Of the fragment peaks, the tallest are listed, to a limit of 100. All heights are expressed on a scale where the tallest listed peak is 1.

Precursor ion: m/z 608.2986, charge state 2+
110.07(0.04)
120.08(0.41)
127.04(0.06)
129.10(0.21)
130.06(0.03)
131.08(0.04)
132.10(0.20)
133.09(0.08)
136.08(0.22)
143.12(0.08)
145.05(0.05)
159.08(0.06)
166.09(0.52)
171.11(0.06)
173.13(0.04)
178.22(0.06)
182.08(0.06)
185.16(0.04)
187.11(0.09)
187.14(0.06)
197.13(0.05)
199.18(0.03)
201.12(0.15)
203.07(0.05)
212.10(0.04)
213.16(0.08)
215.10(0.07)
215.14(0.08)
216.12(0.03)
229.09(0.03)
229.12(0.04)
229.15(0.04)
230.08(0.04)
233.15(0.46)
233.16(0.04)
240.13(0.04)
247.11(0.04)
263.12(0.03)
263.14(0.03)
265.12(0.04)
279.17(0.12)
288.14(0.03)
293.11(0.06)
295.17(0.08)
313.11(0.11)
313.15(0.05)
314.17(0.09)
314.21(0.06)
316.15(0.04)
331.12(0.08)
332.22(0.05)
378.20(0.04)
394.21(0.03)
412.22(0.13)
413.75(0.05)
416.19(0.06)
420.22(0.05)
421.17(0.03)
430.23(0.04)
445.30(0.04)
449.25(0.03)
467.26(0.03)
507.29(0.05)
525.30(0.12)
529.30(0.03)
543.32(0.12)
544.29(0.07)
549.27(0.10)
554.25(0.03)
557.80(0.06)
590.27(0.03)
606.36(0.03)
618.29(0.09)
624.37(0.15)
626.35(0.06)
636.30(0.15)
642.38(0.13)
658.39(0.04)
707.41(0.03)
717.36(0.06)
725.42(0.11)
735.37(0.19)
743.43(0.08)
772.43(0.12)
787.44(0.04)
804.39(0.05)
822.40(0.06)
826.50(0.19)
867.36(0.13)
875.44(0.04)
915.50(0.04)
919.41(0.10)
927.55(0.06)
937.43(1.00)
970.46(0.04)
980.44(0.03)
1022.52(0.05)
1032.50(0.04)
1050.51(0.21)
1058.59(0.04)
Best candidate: KQYESVSDLF, firm
Molecular formula: C55H82N12O19; Calculated monoisotopic mass: 1214.5819 Da; Error: +0.6 ppm; Matched intensity: 39%; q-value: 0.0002; Species: Homo sapiens; Precursor neutral mass: 1214.583 Da; Residues whose order the peaks leave open: K1-Y3
Annotated peaks:
mz,ion
166.09,y1
279.17,y2
420.22,b3
549.27,b4
636.30,b5
735.37,b6
822.40,b7
937.43,b8
1050.51,b9
240.13,b2-NH3
618.29,b5-H2O
717.36,b6-H2O
804.39,b7-H2O
919.41,b8-H2O
1032.50,b9-H2O
1022.52,a9
316.15,ESV internal
421.17,QYE internal
120.08,immonium F
136.08,immonium Y

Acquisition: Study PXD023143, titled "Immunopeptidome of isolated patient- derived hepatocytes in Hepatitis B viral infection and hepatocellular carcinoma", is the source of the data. Organism of origin: Homo sapiens. Experimental condition: extract: HLA-I bound peptides (immunoprecipitation). Take into account that no protease digestion was applied to these peptides. Mass spectrometer: Orbitrap Fusion Lumos. Fragmentation method: HCD.